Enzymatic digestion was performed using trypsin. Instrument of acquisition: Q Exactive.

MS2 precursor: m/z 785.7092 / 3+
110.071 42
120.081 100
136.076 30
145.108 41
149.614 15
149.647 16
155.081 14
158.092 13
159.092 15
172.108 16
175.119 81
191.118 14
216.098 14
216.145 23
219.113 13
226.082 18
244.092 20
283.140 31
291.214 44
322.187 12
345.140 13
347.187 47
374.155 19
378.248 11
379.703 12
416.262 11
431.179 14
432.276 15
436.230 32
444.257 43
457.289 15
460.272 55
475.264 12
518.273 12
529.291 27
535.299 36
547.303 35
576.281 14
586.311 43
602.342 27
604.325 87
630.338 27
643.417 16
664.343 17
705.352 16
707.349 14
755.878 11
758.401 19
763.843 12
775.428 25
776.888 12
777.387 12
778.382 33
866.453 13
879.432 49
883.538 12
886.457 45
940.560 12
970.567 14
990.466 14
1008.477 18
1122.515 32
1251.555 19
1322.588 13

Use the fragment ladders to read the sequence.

With m/z 785.7092 and charge 3+, the precursor has a neutral mass of 2354.106 Da.

y-ion series, C-terminus onward, starting at 19.018 (water plus a proton):
y1 175.119: +156.101 = R
y2 322.187: +147.068 = F
y3 436.230: +114.043 = N
y4 535.299: +99.069 = V
y5 664.343: +129.044 = E
y6 778.382: +114.039 = N
y7 879.432: +101.050 = T
y8 1008.477: +129.045 = E
y9 1122.515: +114.038 = N
y10 1251.555: +129.040 = E
y11 1322.588: +71.033 = A
Whole peptide (MH+) minus the last y ion: 1032.53 = an open gap

With a proton (1.007) as the starting point, the b ladder from the N-terminus reads:
b1 216.145: +215.138 = A with the terminal +144.10
b2 347.187: +131.042 = M
b3 460.272: +113.085 = L/I
b4 547.303: +87.031 = S
b5 604.325: +57.022 = G
b7 758.401: +154.076 = a mass that would fit G + P
b8 886.457: +128.056 = Q

b 886.457 plus y 1322.588 differs from the neutral mass plus two protons by 147.08 = F

Sequence with mass gaps: (itraq4)-AMLSG<gap 154.076>QFAENETNEVNFR. Any L could be I.

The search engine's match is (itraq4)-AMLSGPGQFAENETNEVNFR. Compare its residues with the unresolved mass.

PG weighs 154.074, for the gap of 154.076.
Whole peptide: calculated 2354.108 Da, measured 2354.106.

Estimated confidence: firm, 99%
Annotated peaks: 175.119 = y1, 322.187 = y2, 436.230 = y3, 535.299 = y4, 664.343 = y5, 778.382 = y6, 879.432 = y7, 1008.477 = y8, 1122.515 = y9, 1251.555 = y10, 1322.588 = y11, 216.145 = b1, 347.187 = b2, 460.272 = b3, 547.303 = b4, 604.325 = b5, 758.401 = b7, 886.457 = b8, 158.092 = y1-NH3, 518.273 = y4-NH3, 990.466 = y8-H2O, 529.291 = b4-H2O, 586.311 = b5-H2O, 432.276 = a3, 155.081 = internal GP, 191.118 = internal FA-CO, 216.098 = internal TN, 219.113 = internal FA, 226.082 = internal EN-H2O, 244.092 = internal EN, 283.140 = internal PGQ, 345.140 = internal NET, 120.081 = imm. F, 145.108 = whole tag